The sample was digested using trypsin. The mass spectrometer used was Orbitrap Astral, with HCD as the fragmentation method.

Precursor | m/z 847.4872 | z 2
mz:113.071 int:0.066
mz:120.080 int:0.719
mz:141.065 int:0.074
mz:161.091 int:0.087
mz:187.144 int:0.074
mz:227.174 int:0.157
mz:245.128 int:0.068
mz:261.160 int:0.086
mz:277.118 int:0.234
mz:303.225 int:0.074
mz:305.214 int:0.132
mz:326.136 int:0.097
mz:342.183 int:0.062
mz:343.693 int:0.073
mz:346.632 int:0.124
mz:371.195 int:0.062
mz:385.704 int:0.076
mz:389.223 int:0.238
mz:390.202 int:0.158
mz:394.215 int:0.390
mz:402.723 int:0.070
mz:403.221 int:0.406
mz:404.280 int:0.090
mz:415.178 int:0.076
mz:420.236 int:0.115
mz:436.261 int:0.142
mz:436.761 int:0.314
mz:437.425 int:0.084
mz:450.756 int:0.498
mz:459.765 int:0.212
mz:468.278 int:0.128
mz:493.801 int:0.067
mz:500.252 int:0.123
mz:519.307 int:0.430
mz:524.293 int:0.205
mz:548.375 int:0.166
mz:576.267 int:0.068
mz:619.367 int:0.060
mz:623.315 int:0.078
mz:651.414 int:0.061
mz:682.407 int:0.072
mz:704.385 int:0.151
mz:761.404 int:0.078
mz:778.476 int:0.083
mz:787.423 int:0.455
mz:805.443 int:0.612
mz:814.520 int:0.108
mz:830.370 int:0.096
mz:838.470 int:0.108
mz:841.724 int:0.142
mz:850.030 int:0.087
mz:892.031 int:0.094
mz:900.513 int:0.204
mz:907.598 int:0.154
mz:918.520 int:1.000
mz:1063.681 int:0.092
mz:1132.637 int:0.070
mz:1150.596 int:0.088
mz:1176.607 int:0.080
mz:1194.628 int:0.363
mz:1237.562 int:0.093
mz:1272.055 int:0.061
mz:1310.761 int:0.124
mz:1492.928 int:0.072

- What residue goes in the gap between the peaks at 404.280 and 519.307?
  A gap of 115.027 fits aspartate (D), residue mass 115.027.

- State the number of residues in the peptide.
  Its length is 13 residues.

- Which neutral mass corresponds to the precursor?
  First m/z − 1.00728, then × 2: 1692.960 Da.

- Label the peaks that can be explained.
  918.520 → b6
120.080 → imm. F
787.423 → b5-H2O
519.307 → b2
1194.628 → b8
900.513 → b6-H2O
390.202 → int LFE
704.385 → b4
305.214 → intact tag
838.470 → precursor-H2O(2+)
404.280 → b1
161.091 → y2
1176.607 → b8-H2O
619.367 → a3

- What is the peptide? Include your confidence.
  (tmtpro)-VDQGTLFELILAA
Assignment confidence: 99%
Alternative assignments: n/a